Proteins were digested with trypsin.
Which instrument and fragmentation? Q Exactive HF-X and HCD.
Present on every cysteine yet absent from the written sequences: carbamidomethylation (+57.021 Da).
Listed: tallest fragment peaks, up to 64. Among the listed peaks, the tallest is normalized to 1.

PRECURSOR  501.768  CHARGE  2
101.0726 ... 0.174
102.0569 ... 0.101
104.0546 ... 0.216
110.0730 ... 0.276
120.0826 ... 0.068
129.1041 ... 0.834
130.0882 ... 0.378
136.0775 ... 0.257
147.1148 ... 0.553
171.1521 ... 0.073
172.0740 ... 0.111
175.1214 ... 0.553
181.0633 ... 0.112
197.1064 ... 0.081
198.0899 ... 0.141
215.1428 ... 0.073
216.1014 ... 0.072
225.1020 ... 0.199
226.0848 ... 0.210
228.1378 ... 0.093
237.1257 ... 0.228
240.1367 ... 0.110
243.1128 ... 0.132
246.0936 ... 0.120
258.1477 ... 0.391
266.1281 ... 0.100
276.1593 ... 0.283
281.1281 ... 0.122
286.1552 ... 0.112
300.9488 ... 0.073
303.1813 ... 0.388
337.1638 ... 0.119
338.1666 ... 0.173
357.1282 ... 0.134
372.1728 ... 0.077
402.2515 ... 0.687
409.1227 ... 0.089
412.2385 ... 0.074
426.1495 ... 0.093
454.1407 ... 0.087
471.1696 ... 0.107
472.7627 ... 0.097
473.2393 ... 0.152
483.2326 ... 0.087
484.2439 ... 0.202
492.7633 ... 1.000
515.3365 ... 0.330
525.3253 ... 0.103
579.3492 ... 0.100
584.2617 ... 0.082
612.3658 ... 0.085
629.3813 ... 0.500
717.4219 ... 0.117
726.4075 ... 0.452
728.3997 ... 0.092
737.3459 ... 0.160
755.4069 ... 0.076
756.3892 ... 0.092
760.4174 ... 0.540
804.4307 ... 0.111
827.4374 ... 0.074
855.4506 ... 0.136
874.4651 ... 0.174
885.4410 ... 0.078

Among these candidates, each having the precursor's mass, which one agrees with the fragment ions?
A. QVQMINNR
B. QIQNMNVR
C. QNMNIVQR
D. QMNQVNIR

Pick C, QNMNIVQR. Matched b and y ions by option: 3 for A, 3 for B, 8 for C and 4 for D.

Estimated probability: 0.99
Annotation:
  101.0726 a1
  104.0546 imm M
  175.1214 y1
  225.1020 b2-H2O
  226.0848 b2-NH3
  228.1378 internal NI
  243.1128 b2
  246.0936 internal NM
  286.1552 y2-NH3
  303.1813 y2
  357.1282 b3-NH3
  402.2515 y3
  471.1696 b4-NH3
  492.7633 p-H2O²⁺
  515.3365 y4
  584.2617 b5-NH3
  629.3813 y5
  760.4174 y6
  874.4651 y7